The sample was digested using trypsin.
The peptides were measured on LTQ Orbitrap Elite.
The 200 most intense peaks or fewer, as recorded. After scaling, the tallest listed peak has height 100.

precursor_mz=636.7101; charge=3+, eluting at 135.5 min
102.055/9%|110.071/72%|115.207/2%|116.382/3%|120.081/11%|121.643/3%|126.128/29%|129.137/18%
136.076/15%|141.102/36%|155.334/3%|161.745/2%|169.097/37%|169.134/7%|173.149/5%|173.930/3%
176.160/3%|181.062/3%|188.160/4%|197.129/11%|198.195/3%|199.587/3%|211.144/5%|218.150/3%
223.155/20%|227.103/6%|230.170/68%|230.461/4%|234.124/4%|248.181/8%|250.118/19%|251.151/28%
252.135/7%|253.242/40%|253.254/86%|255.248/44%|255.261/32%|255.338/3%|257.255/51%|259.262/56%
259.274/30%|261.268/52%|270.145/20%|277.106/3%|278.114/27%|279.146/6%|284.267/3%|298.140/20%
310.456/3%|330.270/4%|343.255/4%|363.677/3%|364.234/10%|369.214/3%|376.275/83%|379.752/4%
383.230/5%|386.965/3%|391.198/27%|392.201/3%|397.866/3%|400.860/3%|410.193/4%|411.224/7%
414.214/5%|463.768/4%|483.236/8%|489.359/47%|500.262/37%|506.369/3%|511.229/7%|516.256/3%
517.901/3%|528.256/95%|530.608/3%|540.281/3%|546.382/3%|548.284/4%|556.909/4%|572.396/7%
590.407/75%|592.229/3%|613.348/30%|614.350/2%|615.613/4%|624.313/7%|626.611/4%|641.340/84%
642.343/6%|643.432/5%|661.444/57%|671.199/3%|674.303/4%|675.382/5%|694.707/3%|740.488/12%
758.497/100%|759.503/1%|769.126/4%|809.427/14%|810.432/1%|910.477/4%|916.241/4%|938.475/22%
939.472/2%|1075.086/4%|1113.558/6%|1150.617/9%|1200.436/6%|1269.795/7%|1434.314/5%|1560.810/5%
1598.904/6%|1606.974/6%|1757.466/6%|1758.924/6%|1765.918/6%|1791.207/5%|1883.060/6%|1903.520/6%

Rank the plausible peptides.
  NYLHLPAEIVPATLK[+229.1629] | very strong

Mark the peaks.
102.055 (imm. E) | 110.071 (imm. H) | 126.128 (tag reporter) | 129.137 (tag reporter) | 136.076 (imm. Y) | 141.102 (int. PA-CO) | 169.097 (int. PA) | 169.134 (int. VP-CO) | 197.129 (int. VP) | 211.144 (int. LP) | 223.155 (int. LH-CO) | 230.170 (cleaved tag) | 250.118 (a2) | 251.151 (int. LH) | 252.135 (int. PAT-H2O) | 270.145 (int. PAT) | 278.114 (b2) | 298.140 (int. PAE) | 364.234 (int. LHL) | 369.214 (int. VPAT) | 376.275 (y1) | 379.752 (y5 2+) | 383.230 (int. PATL) | 391.198 (b3) | 392.201 (b3 M+1) | 411.224 (int. LPAE) | 414.214 (int. YLH) | 489.359 (y2) | 500.262 (a4) | 511.229 (b4-NH3) | 528.256 (b4) | 572.396 (y3-H2O) | 590.407 (y3) | 613.348 (a5) | 614.350 (a5 M+1) | 624.313 (b5-NH3) | 641.340 (b5) | 642.343 (b5 M+1) | 643.432 (y4-H2O) | 661.444 (y4) | 740.488 (y5-H2O) | 758.497 (y5) | 759.503 (y5 M+1) | 809.427 (b7) | 810.432 (b7 M+1) | 910.477 (a8) | 938.475 (b8) | 939.472 (b8 M+1) | 1150.617 (b10)

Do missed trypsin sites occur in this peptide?
No missed cleavages.